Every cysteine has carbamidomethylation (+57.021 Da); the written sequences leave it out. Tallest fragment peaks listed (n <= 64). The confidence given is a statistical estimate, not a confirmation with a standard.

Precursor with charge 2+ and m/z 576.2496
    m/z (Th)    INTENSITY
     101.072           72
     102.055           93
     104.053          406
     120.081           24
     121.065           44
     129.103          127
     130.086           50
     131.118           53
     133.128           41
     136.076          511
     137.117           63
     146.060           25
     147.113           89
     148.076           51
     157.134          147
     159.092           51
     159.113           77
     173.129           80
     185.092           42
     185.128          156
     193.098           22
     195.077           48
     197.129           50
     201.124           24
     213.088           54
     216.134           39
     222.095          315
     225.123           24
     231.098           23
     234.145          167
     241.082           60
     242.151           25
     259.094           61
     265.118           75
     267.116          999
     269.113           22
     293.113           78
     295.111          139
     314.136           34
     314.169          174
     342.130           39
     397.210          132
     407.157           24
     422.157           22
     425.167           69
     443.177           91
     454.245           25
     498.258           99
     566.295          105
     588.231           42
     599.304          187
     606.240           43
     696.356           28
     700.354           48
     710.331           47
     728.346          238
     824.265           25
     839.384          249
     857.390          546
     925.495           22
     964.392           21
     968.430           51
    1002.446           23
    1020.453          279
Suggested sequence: MYEETTYSK - 0.99
Modifications: none
Chemical formula: C50H74N10O19S
Error: -0.5 ppm
Explained intensity: 68%
Protein's organism: Homo sapiens
Precursor neutral mass: 1150.485 Da
Annotation:
| m/z | ion |
|---|---|
| 102.055 | immonium E |
| 104.053 | immonium M |
| 129.103 | y1-H2O |
| 130.086 | y1-NH3 |
| 136.076 | immonium Y |
| 147.113 | y1 |
| 213.088 | int. ET-H2O |
| 216.134 | y2-H2O |
| 231.098 | int. ET |
| 234.145 | y2 |
| 241.082 | int. EE-H2O |
| 259.094 | int. EE |
| 265.118 | int. TY |
| 267.116 | a2 |
| 293.113 | int. YE |
| 295.111 | b2 |
| 397.210 | y3 |
| 422.157 | int. YEE |
| 498.258 | y4 |
| 599.304 | y5 |
| 710.331 | y6-H2O |
| 728.346 | y6 |
| 839.384 | y7-H2O |
| 857.390 | y7 |
| 1002.446 | y8-H2O |
| 1020.453 | y8 |

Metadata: Sample origin: Homo sapiens. The sample: material: cultured cells; method: SILAC triplex (light, medium, heavy), Q Exactive HCD DDA; mixed cell types: embryonic stem cells, embryonic stem cell-derived MSC, bone marrow-derived MSC; extract: nuclear protein fraction; fraction: 2. The experiment used HCD for fragmentation.